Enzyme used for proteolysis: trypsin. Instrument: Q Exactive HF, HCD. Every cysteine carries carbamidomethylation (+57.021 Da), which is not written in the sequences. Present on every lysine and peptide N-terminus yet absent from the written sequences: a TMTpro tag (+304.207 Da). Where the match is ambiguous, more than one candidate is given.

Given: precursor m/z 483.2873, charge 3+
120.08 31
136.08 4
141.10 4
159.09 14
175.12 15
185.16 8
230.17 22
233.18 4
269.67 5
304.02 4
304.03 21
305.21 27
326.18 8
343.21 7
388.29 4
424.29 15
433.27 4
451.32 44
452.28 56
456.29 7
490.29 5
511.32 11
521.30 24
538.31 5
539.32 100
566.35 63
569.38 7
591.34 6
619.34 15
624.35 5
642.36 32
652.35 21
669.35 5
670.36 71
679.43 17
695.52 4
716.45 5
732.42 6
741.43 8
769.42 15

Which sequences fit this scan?
FSMVIDK, probability 99%

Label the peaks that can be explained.
- immonium F, 120.08
- intact tag, 305.21
- a1, 424.29
- y1, 451.32
- b1, 452.28
- a2, 511.32
- b2-H2O, 521.30
- b2, 539.32
- y2, 566.35
- a3, 642.36
- b3-H2O, 652.35
- b3, 670.36
- y3, 679.43
- a4, 741.43
- b4, 769.42

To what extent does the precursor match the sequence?
The mass error is -0.1 ppm, as the calculated m/z is 483.2873.